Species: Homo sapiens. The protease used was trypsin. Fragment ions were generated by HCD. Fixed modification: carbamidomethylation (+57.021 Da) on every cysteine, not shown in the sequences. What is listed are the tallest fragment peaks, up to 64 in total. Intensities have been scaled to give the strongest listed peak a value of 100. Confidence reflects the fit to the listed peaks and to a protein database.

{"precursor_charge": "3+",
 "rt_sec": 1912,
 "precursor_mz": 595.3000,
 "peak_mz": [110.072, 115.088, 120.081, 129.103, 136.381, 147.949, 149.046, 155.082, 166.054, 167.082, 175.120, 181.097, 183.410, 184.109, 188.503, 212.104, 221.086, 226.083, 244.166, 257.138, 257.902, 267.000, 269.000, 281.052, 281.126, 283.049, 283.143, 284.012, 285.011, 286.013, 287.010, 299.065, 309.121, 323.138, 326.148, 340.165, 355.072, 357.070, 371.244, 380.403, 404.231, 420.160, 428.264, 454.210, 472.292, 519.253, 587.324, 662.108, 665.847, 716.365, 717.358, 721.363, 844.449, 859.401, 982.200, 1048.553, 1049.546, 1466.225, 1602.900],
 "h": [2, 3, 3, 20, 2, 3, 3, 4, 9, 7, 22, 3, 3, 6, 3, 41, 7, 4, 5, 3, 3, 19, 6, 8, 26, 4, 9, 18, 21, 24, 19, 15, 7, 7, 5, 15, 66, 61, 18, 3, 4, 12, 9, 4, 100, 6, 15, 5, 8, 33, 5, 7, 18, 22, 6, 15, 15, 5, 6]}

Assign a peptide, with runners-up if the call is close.
GGPNQPGQGFKEDTPVR, probability 0.99

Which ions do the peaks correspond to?
120.08 immonium F | 175.12 y1 | 184.11 a3 | 212.10 b3 | 283.14 int(QPG) | 309.12 b4-NH3 | 326.15 b4 | 340.17 int(PNQ) | 371.24 y3 | 454.21 b5 | 472.29 y4 | 587.32 y5 | 665.85 y12 2+ | 716.37 y6 | 721.36 y13-NH3 2+ | 844.45 y7 | 1048.55 y9

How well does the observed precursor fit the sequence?
Using the theoretical m/z of 595.2956, one obtains an error of +7.4 ppm.